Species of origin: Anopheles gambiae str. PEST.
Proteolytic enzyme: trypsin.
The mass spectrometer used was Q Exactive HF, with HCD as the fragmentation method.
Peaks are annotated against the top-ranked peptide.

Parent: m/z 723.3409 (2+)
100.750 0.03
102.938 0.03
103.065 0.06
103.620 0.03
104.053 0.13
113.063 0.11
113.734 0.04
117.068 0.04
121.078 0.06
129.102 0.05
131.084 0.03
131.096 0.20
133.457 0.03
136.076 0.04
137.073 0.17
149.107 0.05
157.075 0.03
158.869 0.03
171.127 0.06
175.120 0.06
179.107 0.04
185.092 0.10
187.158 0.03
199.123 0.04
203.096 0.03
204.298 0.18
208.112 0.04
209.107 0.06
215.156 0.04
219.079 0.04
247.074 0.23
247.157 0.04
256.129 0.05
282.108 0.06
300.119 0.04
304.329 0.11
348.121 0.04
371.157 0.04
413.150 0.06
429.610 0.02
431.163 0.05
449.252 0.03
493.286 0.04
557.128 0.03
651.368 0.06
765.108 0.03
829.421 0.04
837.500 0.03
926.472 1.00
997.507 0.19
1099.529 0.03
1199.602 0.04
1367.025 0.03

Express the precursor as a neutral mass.
M = (m/z − 1.00728) × 2 = 1444.667 Da.

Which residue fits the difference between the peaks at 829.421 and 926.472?
The gap equals 97.051 and corresponds to proline (P), which has a residue mass of 97.053.

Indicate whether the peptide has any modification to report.
None.

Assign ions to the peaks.
- 104.05: imm. M
- 136.08: imm. Y
- 175.12: y1
- 185.09: internal-PS
- 219.08: a2
- 247.07: b2
- 256.13: internal-APS
- 348.12: b3
- 431.16: b4-18
- 829.42: y7
- 926.47: y8
- 997.51: y9
- 1199.60: y11

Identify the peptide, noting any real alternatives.
MDTTAPSYSFGIR
Assignment confidence: 99%

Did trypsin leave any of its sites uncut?
There are none.

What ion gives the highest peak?
The ion y8 gives the peak at m/z 926.472; it corresponds to the last 8 residues (PSYSFGIR), charge 1+.

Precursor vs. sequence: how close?
theoretical_mz=723.3401; error=+1.1 ppm.

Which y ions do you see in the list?
y1, y7, y8, y9 and y11.